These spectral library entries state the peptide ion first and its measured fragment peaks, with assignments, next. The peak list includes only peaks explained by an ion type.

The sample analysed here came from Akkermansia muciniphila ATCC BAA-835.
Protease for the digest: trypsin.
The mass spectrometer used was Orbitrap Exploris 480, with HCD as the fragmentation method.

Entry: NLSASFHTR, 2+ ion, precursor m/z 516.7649
175.119=1.00 y(1)
805.401=0.95 y(7)
200.139=0.72 a(2)
110.071=0.46 imm(H)
228.135=0.41 b(2)
718.360=0.36 y(6)
120.080=0.21 imm(F)
647.323=0.18 y(5)
211.108=0.17 b(2)-NH3
112.087=0.15 imm(R-NH3)
158.093=0.14 y(1)-NH3
Confidence: 0.95

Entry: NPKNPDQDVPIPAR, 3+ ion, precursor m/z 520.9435
553.346=1.00 y(5)
343.209=0.22 y(3)
909.408=0.15 b(8)
455.207=0.10 b(8)++
277.176=0.09 y(5)++
183.149=0.08 internal PI-CO
454.242=0.08 b(4)
326.182=0.07 y(3)-NH3
175.119=0.06 y(1)
652.412=0.05 y(6)
767.445=0.05 y(7)
437.211=0.05 b(4)-NH3
456.172=0.05 internal PDQD
446.693=0.04 b(8)-NH3++
211.144=0.04 internal PI
340.200=0.04 b(3)
666.317=0.04 b(6)
892.388=0.04 b(8)-NH3
877.493=0.03 y(8)-H2O
456.294=0.03 y(4)
244.094=0.03 internal DQ
226.155=0.03 internal PK
446.201=0.02 b(8)-H2O++
197.128=0.02 internal VP
169.134=0.02 internal VP-CO
169.097=0.02 internal PA
323.170=0.02 b(3)-NH3
325.152=0.02 b(6)-NH3++
1008.471=0.02 b(9)
397.695=0.02 b(7)++
333.663=0.02 b(6)++
389.180=0.02 b(7)-NH3++
184.108=0.02 a(2)
891.395=0.02 b(8)-H2O
212.103=0.02 b(2)
Confidence: 0.99

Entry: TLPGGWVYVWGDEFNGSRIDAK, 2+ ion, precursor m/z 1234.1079
1127.049=1.00 y(20)++
1494.699=0.43 y(13)
1308.620=0.35 y(12)
497.251=0.32 internal PGGWV
398.182=0.26 internal PGGW
660.313=0.22 internal PGGWVY
1756.844=0.19 y(15)
1118.532=0.18 y(20)-NH3++
1136.565=0.16 y(10)
187.144=0.15 a(2)
1593.768=0.14 y(14)
693.370=0.11 b(7)-H2O
218.150=0.10 y(2)
129.102=0.09 y(1)-H2O
212.103=0.08 internal PGG
1225.591=0.08 precursor-NH3++
711.384=0.08 b(7)
955.499=0.07 b(9)-H2O
594.302=0.07 b(6)-H2O
1007.520=0.07 y(9)
215.138=0.06 b(2)
860.452=0.06 y(8)
856.439=0.06 b(8)-H2O
1119.554=0.06 y(10)-NH3
1855.930=0.06 y(16)
612.307=0.06 b(6)
973.512=0.06 b(9)
746.420=0.05 y(7)
1118.050=0.05 y(20)-H2O++
874.449=0.05 b(8)
155.082=0.04 internal PG
120.081=0.04 imm(F)
1477.689=0.04 y(13)-NH3
683.384=0.03 a(7)
Confidence: 0.99

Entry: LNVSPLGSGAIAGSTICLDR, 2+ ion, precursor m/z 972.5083
1530.794=1.00 y(16)
765.901=0.90 y(16)++
935.462=0.86 y(9)
1320.657=0.76 y(14)
228.134=0.72 b(2)
1176.603=0.61 y(12)
864.425=0.57 y(8)
1048.544=0.51 y(10)
963.503=0.42 precursor-H2O++
175.119=0.39 y(1)
1263.638=0.37 y(13)
183.149=0.32 internal PL-CO
327.203=0.30 b(3)
211.145=0.24 internal PL
414.237=0.24 b(4)
809.414=0.24 y(17)++
1617.841=0.22 y(17)
1119.584=0.20 y(11)
800.408=0.20 y(17)-H2O++
506.238=0.16 y(4)
751.405=0.15 b(8)-NH3
397.210=0.14 b(4)-NH3
Confidence: 0.90

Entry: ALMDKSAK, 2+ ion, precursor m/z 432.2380
679.343=1.00 y(6)
157.133=0.69 a(2)
548.304=0.27 y(5)
129.102=0.24 y(1)-H2O
396.718=0.20 y(7)++
185.128=0.19 b(2)
305.182=0.12 y(3)
340.176=0.11 y(6)++
147.113=0.08 y(1)
661.329=0.08 y(6)-H2O
792.430=0.08 y(7)
104.053=0.08 imm(M)
530.290=0.04 y(5)-H2O
462.203=0.04 internal MDKS
130.086=0.04 y(1)-NH3
375.171=0.04 internal MDK
244.129=0.04 internal DK
662.321=0.03 y(6)-NH3
218.151=0.02 y(2)
402.200=0.02 internal DKSA
646.322=0.02 b(6)
Confidence: 0.99

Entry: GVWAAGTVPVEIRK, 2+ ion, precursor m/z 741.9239
998.601=1.00 y(9)
1069.638=0.77 y(10)
159.092=0.65 imm(W)
1140.675=0.42 y(11)
343.177=0.41 b(3)
414.214=0.34 b(4)
941.572=0.27 y(8)
840.532=0.25 y(7)
485.251=0.17 b(5)
258.124=0.13 internal WA
663.880=0.13 y(12)++
724.379=0.13 b(8)-H2O
129.102=0.13 a(2)
625.309=0.12 b(7)-H2O
416.299=0.11 y(3)
457.256=0.10 a(5)
303.214=0.07 y(2)
655.369=0.07 y(12)-NH3++
542.272=0.06 b(6)
643.322=0.05 b(7)
1051.627=0.05 y(10)-H2O
570.840=0.05 y(11)++
230.131=0.04 internal WA-CO
112.087=0.04 imm(R-NH3)
Confidence: 0.99